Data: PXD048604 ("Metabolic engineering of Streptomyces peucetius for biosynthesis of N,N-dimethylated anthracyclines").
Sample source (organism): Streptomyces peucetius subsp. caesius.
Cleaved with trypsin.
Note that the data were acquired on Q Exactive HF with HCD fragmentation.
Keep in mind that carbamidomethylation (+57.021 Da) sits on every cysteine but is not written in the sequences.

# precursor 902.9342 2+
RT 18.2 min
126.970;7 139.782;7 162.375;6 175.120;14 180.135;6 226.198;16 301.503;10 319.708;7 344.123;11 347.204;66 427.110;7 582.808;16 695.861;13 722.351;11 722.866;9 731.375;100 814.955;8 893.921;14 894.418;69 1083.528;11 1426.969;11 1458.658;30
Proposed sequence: NNDAPEKASRPYDTAR
How sure: 90%
Monoisotopic mass: 1803.8500 Da
Matched intensity: 81%
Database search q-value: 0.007
Order not shown by the fragments: N1-D3, P5-E6, K7-R10, P11-D13, T14-A15
Identified fragments:
175.120: y1
344.123: b3
347.204: y3
582.808: y10++
695.861: y12++
722.351: y6
722.866: y13-NH3++
731.375: y13++
893.921: prec-H2O++
894.418: prec-NH3++
1083.528: b10
1458.658: b13